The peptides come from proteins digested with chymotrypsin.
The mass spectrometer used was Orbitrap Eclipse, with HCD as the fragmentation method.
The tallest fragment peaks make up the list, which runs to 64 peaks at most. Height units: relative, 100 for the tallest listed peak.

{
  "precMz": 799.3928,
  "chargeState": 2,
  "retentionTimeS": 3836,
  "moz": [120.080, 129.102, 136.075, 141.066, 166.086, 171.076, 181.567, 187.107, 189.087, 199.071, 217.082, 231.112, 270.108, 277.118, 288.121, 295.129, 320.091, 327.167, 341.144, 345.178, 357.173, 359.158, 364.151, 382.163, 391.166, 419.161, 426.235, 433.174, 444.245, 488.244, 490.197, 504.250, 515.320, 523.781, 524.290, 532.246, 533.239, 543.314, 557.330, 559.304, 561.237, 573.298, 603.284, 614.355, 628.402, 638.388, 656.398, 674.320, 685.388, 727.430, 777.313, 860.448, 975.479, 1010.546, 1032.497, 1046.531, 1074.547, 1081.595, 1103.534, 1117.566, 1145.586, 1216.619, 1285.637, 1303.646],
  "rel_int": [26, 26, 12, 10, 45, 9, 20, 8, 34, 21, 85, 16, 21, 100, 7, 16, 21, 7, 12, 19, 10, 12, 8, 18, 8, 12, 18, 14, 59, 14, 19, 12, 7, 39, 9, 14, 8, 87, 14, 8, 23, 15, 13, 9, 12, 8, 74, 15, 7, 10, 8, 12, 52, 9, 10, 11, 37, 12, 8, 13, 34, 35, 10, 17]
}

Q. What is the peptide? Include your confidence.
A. TDKVVIGM[Oxidation]DVAASEF, probability 99%

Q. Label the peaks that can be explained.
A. 120.080 imm(F); 166.086 y1; 189.087 a2; 199.071 b2-H2O; 217.082 b2; 270.108 internal ASE-H2O; 277.118 y2-H2O; 288.121 internal ASE; 295.129 y2; 320.091 internal GM[Oxidation]D; 327.167 b3-H2O; 345.178 b3; 359.158 internal AASE; 364.151 y3-H2O; 382.163 y3; 419.161 internal GM[Oxidation]DV; 426.235 b4-H2O; 433.174 internal IGM[Oxidation]D; 444.245 b4; 488.244 b9²⁺; 515.320 a5; 543.314 b5; 573.298 b11²⁺; 628.402 a6; 638.388 b6-H2O; 656.398 b6; 860.448 b8; 975.479 b9; 1010.546 b10-CH4SO; 1074.547 b10; 1081.595 b11-CH4SO; 1145.586 b11; 1216.619 b12; 1285.637 b13-H2O; 1303.646 b13